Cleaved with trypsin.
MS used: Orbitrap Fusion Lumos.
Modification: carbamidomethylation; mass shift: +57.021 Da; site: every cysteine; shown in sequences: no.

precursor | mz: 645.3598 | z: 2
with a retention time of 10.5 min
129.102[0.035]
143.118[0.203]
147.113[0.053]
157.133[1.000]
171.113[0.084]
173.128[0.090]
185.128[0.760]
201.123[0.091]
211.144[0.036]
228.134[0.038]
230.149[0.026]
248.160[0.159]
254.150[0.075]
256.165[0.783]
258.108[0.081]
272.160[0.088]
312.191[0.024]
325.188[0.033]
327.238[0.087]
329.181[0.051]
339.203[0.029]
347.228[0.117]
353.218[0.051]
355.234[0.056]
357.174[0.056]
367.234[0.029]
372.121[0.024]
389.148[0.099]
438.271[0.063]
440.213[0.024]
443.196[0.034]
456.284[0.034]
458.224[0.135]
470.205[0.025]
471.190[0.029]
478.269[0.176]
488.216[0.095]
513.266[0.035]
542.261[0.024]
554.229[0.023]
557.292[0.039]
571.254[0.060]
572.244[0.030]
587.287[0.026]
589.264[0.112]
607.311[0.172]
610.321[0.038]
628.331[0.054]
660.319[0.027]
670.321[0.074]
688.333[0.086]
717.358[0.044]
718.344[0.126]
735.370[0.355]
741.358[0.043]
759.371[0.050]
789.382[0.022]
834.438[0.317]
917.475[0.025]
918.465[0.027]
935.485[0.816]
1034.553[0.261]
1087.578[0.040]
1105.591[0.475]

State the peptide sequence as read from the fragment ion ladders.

The precursor at m/z 645.3598 with charge 2+ has a neutral mass of 1288.705 Da.

y ions read from the C-terminal end; the starting point is water plus a proton (19.018):
y1 147.113: +128.095 = K
y2 248.160: +101.047 = T
y3 347.228: +99.068 = V
y4 478.269: +131.041 = M
y5 607.311: +129.042 = E
y6 735.370: +128.059 = Q
y7 834.438: +99.068 = V
y8 935.485: +101.047 = T
y9 1034.553: +99.068 = V
y10 1105.591: +71.038 = A
Gap from the last y ion to MH+: 184.12 = a mass that would fit A + L/I

b ions read from the N-terminal end; the starting point is a proton (1.007):
b2 185.128: +184.121 = a mass that would fit A + L/I
b3 256.165: +71.037 = A
b4 355.234: +99.069 = V
b5 456.284: +101.050 = T

Sequence with mass gaps: [gap 184.121]AVTVQEMVTK.

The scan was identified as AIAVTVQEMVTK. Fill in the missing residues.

- AI: calculated 184.121, observed 184.121
Its calculated mass is 1288.706 Da, and the precursor gives 1288.705.

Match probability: 0.99
Explained peaks:
- 129.102: y1-H2O
- 143.118: int(AV-CO)
- 147.113: y1
- 157.133: a2
- 171.113: int(AV)
- 173.128: int(VT-CO)
- 185.128: b2
- 201.123: int(VT)
- 228.134: int(VQ)
- 230.149: y2-H2O
- 248.160: y2
- 254.150: int(AVT-H2O)
- 256.165: b3
- 258.108: int(QE)
- 272.160: int(AVT)
- 327.238: a4
- 329.181: int(TVQ)
- 347.228: y3
- 355.234: b4
- 357.174: int(VQE)
- 389.148: int(QEM)
- 438.271: b5-H2O
- 456.284: b5
- 458.224: int(TVQE)
- 478.269: y4
- 488.216: int(VQEM)
- 607.311: y5
- 717.358: y6-H2O
- 718.344: y6-NH3
- 735.370: y6
- 834.438: y7
- 917.475: y8-H2O
- 918.465: y8-NH3
- 935.485: y8
- 1034.553: y9
- 1087.578: y10-H2O
- 1105.591: y10